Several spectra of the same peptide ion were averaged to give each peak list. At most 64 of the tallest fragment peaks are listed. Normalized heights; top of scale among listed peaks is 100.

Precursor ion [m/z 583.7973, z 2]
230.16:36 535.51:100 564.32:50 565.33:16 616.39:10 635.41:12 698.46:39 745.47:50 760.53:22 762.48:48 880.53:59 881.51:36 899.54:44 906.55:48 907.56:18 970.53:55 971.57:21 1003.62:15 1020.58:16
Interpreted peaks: 762.48 [y6]; 899.54 [y7 +H]; 970.53 [y8 +A]; 760.53 [b7]; 1020.58 [b9 +IM[Oxidation]]; 616.39 [y5-17]; 745.47 [y6-17]; 635.41 [a6]; 971.57 [y8+i]
Top hit: VPAHEEPIM[Oxidation]K (confidence 0.99)
Molecular formula: C51H83N13O16S | Calculated mass: 1165.5801 Da | Bonds covered: 5 of 9 | Order not fixed by the main ion series: V1-P2, E5-P7, I8-M9

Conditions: Species: Zea mays. Peptides were fragmented with HCD. Low-resolution MS/MS; allow 0.5 m/z on fragment masses.